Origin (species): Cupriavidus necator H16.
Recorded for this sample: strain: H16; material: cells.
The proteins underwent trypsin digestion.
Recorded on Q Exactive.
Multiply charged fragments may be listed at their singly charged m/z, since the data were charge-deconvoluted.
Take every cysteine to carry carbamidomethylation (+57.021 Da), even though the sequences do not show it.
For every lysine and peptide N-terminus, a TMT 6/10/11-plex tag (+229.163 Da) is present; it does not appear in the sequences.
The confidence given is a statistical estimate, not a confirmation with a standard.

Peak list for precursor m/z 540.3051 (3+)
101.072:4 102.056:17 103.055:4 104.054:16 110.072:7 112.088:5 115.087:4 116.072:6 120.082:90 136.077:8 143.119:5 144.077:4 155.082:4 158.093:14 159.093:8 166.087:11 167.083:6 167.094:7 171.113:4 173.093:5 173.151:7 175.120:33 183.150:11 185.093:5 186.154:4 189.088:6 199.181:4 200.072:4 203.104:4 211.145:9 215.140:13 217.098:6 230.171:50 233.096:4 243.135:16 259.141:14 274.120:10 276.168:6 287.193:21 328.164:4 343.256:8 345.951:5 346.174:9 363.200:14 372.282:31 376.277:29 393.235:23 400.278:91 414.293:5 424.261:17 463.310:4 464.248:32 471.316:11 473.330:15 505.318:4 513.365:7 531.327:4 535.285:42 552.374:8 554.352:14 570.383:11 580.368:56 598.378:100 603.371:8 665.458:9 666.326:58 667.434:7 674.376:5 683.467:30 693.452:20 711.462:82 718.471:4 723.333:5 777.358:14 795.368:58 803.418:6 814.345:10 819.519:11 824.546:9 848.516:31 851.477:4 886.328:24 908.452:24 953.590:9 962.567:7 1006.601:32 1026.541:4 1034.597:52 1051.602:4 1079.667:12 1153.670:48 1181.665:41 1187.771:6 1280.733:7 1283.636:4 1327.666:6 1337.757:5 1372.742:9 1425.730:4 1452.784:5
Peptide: GIPTIIEMATSTR (confidence 99%)
Theoretical neutral mass: 1617.8963 Da
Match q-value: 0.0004
Precursor neutral mass: 1617.893 Da
Order taken from the database: P3-T4
Ions assigned: b4 598.378; b2 400.278; b5 711.462; y7 795.368; y6 666.326; b4-H2O 580.368; cleaved tag 230.171; y5 535.285; y1 175.120; y4 464.248; a2 372.282; a5 683.467; y8 908.452; b1 287.193; b5-H2O 693.452; imm(E) 102.056; internal IE 243.135; imm(M) 104.054; y3 363.200; y7-H2O 777.358; y2-NH3 259.141; y1-NH3 158.093; internal TI 215.140; a4 570.383; internal IP-CO 183.150; y3-NH3 346.174; b7 953.590; internal IP 211.145; b6 824.546; y2 276.168; internal TS 189.088; imm(R-NH3) 112.088; internal AT 173.093; internal AT-H2O 155.082